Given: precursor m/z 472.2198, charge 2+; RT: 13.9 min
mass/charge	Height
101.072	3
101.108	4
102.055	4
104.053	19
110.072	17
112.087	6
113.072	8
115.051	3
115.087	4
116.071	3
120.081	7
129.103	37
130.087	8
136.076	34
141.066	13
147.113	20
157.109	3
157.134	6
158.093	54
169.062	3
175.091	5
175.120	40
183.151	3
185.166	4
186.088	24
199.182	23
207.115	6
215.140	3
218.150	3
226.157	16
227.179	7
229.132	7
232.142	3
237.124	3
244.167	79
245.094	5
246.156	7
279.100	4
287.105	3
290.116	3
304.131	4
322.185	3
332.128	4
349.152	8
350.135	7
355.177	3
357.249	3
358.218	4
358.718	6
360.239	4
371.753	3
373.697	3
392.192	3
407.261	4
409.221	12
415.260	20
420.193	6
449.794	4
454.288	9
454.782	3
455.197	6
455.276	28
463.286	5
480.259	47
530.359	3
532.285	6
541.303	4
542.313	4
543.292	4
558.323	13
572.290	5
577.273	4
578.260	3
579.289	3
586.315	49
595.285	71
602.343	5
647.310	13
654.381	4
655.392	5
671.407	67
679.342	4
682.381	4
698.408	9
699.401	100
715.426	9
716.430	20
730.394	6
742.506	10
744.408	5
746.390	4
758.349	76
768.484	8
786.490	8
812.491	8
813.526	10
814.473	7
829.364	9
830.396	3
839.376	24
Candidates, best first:
1. NAYDAYAR	99%
Elemental formula: C41H58N12O14
Calculated mass: 942.4195 Da
Mass error: +5.8 ppm
Intensity explained: 32%
From protein: ATPase, histidine kinase-, DNA gyrase B-, and HSP90-like domain protein (DVU_1747, Q72B89)
Location: 35-42
Neutral mass: 942.425 Da
Ions assigned: 175.12 is y1 | 246.16 is y2 | 409.22 is y3 | 480.26 is y4 | 595.29 is y5 | 758.35 is y6 | 186.09 is b2 | 349.15 is b3 | 157.11 is y1-H2O | 229.13 is y2-NH3 | 392.19 is y3-NH3 | 577.27 is y5-H2O | 578.26 is y5-NH3 | 169.06 is b2-NH3 | 332.13 is b3-NH3 | 158.09 is a2 | 350.14 is int AYD | 112.09 is Imm-R-NH3 | 136.08 is Imm-Y

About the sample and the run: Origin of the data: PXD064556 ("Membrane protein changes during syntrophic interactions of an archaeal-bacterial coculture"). Organisms in this study: Nitratidesulfovibrio vulgaris str. Hildenborough and Methanococcus maripaludis S2. Stationary-phase cells pelleted, washed, sonicated in Tris; 100 µg protein reduced, alkylated and trypsin-digested by protein aggregation capture; peptides analysed by EASY nanoLC1000 with Orbitrap Exploris 480 MS/MS, label-free. Sample conditions: material: whole cells; medium: CCMA medium, anaerobic, 37 °C; time: stationary phase. Protein digestion was performed with trypsin. Fragment spectra were generated by HCD and measured on Orbitrap Exploris 480.